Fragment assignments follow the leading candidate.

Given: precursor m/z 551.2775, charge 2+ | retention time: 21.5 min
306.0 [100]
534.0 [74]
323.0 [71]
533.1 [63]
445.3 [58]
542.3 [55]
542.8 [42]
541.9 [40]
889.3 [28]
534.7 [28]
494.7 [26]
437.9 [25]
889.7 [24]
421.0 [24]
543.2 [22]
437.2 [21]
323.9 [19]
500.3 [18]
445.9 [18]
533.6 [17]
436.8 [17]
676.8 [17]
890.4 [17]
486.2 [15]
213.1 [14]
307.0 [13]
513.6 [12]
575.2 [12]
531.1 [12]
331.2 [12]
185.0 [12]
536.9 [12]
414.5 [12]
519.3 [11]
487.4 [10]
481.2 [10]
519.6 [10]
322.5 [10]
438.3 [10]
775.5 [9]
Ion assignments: 437.2 = y(3) +FDR, 775.5 = y(6) +SNH, 889.3 = y(7) +N, 445.3 = y(7)++, 494.7 = y(8)++ +V, 213.1 = b(2) +IV, 185.0 = a(2), 542.3 = prec-H2O++
Proposed peptides:
* IVNSNHFDR [0.98]
Modifications: none
Molecular formula: C47H72N16O15
Precursor error: +3.8 ppm
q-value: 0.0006
Observed mass: 1100.540 Da

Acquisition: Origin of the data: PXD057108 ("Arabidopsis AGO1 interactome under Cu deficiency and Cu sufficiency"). Organism: Arabidopsis thaliana. Sample conditions: strain: Col-0; material: seedlings; time: 12 days growth; extract: Strep-Tactin affinity purification of TST-AGO1 complexes. Protein digestion was performed with trypsin. These are CID spectra acquired on Orbitrap Fusion. Low-resolution MS/MS; allow 0.5 m/z on fragment masses.